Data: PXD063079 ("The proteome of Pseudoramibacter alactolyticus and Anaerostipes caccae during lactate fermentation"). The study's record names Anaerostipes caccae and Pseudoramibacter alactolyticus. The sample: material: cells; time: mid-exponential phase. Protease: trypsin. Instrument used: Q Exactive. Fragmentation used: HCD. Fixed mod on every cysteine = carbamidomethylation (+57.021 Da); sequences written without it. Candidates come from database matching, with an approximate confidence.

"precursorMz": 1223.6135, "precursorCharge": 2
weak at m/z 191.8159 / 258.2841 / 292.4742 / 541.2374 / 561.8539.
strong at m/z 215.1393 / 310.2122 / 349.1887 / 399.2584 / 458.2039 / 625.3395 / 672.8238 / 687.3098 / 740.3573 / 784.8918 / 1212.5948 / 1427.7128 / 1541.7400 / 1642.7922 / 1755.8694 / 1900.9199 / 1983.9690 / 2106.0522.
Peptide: ITIAM[Oxidation]GSITDTIEETIDYLMAK picked at isotope +1
Confidence in the match: probable
PTMs: oxidation on M5
Elemental formula: C106H177N23O38S2
Monoisotopic mass: 2444.2066 Da
Bonds covered: 10 of 21
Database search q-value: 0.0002
Source protein: Pyruvate:ferredoxin oxidoreductase (nifJ, E6MEU9)
Protein positions: 277-298
Order not fixed by the main ion series: I1-T2, I3-A4, M5-S7, D10-I12, E13-I16, M20-K22
Peak annotations:
- 215.1393: b2
- 310.2122: b3-H2O
- 349.1887: y3
- 399.2584: b4
- 625.3395: y5
- 740.3573: y6
- 1212.5948: y10
- 1541.7400: y13
- 1642.7922: y14
- 1755.8694: y15
- 1983.9690: b18